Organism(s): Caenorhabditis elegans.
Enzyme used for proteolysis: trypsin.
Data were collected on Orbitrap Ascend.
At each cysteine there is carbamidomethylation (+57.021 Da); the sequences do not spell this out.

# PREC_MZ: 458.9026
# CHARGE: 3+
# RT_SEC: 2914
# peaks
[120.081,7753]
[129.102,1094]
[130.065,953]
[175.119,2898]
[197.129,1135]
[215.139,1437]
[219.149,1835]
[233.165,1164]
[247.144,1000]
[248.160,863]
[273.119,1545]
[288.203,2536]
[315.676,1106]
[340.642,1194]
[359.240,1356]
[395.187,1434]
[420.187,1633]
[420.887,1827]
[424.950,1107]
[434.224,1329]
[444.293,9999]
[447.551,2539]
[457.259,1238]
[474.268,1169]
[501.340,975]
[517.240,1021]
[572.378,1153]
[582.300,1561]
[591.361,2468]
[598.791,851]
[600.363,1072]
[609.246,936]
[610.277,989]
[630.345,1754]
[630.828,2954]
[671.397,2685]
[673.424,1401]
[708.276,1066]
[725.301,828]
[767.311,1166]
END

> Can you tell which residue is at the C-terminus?
Arginine [R].

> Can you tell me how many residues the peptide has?
The peptide has 11 residues.

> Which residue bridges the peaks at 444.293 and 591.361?
The distance between the peaks is 147.068, which fits the residue mass of phenylalanine (F), 147.068.

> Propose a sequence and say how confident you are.
NPDRDWFGVIR - confident

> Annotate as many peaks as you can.
immonium F 120.081
y1 175.119
y2 288.203
y10^3 420.887
y4 444.293
y9^2 582.300
y5 591.361
y10^2 630.828
b6-17 767.311